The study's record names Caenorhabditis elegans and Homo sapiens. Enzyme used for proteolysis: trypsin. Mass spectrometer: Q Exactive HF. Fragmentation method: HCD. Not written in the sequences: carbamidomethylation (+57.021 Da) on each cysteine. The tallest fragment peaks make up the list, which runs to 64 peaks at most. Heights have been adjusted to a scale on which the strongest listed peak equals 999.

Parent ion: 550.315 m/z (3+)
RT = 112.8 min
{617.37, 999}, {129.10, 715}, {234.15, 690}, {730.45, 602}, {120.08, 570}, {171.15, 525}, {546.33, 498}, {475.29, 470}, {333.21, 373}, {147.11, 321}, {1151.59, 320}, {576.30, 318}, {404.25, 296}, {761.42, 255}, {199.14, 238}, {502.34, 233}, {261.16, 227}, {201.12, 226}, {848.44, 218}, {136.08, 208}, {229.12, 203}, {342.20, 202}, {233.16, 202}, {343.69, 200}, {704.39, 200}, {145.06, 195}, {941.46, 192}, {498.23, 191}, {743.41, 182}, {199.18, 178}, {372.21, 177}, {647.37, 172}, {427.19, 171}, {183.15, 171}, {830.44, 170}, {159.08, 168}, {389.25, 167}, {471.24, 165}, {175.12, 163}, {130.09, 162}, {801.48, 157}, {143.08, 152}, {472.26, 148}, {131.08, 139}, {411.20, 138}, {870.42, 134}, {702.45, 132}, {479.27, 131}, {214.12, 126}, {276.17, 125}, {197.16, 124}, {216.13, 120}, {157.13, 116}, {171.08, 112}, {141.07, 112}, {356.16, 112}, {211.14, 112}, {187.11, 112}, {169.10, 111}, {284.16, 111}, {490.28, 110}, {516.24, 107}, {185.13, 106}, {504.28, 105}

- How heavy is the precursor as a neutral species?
  1647.923 Da, which is the difference m/z − 1.00728 multiplied by 3.

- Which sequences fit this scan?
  {"KFLIDLASGGTAAAVSK": "99%"}

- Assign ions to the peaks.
  m/z 617.37: b5
m/z 129.10: y1-H2O
m/z 234.15: y2
m/z 730.45: b6
m/z 120.08: imm(F)
m/z 546.33: y6
m/z 475.29: y5
m/z 333.21: y3
m/z 147.11: y1
m/z 404.25: y4
m/z 761.42: y9
m/z 502.34: b4
m/z 261.16: internal FL
m/z 201.12: internal ID-CO
m/z 848.44: y10
m/z 229.12: internal ID
m/z 342.20: internal LID
m/z 233.16: internal FL-CO
m/z 343.69: y8-H2O^2
m/z 704.39: y8
m/z 145.06: internal SG
m/z 743.41: y9-H2O
m/z 372.21: y9-H2O^2
m/z 647.37: y7
m/z 830.44: y10-H2O
m/z 159.08: internal AS
m/z 389.25: b3
m/z 130.09: y1-NH3
m/z 801.48: b7
m/z 143.08: internal AA
m/z 131.08: internal AS-CO
m/z 702.45: a6
m/z 214.12: internal AAA
m/z 276.17: b2
m/z 216.13: y2-H2O
m/z 157.13: internal LA-CO
m/z 141.07: internal AS-H2O
m/z 187.11: internal VS
m/z 169.10: internal VS-H2O
m/z 185.13: internal LA

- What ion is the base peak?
  Peak at m/z 617.37, assigned b5: the first 5 residues (KFLID), charge 1+.